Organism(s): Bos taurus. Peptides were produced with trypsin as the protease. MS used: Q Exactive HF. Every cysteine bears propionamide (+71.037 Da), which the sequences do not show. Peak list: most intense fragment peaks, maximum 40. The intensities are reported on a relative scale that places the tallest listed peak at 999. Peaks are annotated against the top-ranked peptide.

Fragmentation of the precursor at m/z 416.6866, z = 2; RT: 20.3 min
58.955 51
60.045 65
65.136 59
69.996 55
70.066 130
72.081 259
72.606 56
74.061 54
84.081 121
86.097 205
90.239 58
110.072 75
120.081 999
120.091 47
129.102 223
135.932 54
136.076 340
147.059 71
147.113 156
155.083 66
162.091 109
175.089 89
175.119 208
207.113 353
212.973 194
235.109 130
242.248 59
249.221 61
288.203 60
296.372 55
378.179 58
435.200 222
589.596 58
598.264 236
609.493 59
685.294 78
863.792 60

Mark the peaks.
y1+ +K 147.113
y3+ +GC 378.179
y4+ +G 435.200
y5+ +Y 598.264
y6+ +S 685.294
b2+ +FS 235.109
y1-H2O+ 129.102
a2+ 207.113
imm. S 60.045
imm. K-NH3 84.081
imm. F 120.081
imm. Y 136.076

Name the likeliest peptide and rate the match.
FSYGGCK [99%]

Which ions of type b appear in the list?
b2.

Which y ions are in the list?
y1, y3, y4, y5 and y6.

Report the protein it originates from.
Protein AMBP (AMBP, P00978), residues 315 to 321; number of other genes with the same peptide: 1.

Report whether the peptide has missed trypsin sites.
None present.